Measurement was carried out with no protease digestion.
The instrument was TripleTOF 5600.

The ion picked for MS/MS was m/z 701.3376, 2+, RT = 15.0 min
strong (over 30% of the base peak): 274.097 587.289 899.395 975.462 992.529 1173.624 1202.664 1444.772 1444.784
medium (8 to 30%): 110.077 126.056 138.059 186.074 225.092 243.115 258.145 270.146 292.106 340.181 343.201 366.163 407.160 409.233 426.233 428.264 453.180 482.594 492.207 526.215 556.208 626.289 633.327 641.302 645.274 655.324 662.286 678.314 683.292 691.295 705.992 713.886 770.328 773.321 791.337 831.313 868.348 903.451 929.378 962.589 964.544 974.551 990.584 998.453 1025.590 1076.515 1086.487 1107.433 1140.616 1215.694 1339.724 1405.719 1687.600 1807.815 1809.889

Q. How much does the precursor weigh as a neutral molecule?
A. 1400.661 Da, i.e. (m/z − 1.00728) × 2.

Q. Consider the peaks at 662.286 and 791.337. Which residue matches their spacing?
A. That is a gap of 129.051, so it matches glutamate (E) (residue mass 129.043).

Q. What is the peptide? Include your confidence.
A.
1. LDPTALEEEEKQ (prob. 0.99)

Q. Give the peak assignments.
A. 587.289 y10^2; 975.462 y8; 791.337 y6; 258.145 y2-NH3; 1076.515 y9; 998.453 b9; 773.321 y6-H2O; 662.286 y5; 645.274 y5-NH3

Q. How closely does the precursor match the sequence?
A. The error is -4.6 ppm relative to the theoretical m/z of 701.3408.

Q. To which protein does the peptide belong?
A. Transmembrane channel-like protein 6 (TMC6, Q7Z403), residues 135 to 146.

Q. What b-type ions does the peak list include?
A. b9.